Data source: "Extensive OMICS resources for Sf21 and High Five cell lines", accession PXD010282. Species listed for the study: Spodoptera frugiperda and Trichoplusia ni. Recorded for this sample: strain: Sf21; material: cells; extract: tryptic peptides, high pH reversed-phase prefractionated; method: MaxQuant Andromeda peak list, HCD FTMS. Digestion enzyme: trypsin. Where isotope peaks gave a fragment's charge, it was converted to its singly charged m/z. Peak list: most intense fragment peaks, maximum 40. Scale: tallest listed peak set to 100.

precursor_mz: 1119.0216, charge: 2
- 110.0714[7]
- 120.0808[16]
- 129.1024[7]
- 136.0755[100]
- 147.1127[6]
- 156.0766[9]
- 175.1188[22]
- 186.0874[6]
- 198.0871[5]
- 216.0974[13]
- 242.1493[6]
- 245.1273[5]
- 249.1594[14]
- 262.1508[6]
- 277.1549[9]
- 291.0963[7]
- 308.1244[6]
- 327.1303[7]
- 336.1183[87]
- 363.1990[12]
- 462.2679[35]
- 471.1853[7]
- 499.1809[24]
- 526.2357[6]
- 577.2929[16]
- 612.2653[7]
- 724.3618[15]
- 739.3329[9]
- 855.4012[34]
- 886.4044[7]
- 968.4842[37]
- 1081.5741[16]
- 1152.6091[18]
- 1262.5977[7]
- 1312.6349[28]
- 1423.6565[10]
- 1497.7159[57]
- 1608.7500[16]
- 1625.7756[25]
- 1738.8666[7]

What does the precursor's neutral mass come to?
2236.029 Da, found by subtracting 1.00728 from the m/z and multiplying the difference by 2.

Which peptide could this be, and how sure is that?
DGYYIQGQC[+57.0215]AIIMFDVTSR (prob. 0.99)

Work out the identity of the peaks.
{"175.12": "y1", "262.15": "y2", "363.20": "y3", "462.27": "y4", "577.29": "y5", "724.36": "y6", "855.40": "y7", "968.48": "y8", "1081.57": "y9", "1152.61": "y10", "1312.63": "y11", "1497.72": "y13", "1625.78": "y14", "1738.87": "y15", "336.12": "b3", "499.18": "b4", "612.27": "b5", "245.13": "y2-NH3", "1423.66": "y12-NH3", "1608.75": "y14-NH3", "308.12": "a3", "471.19": "a4", "186.09": "int. QG", "242.15": "int. IQ", "249.16": "int. YI-CO", "277.15": "int. YI", "120.08": "imm(F)", "136.08": "imm(Y)"}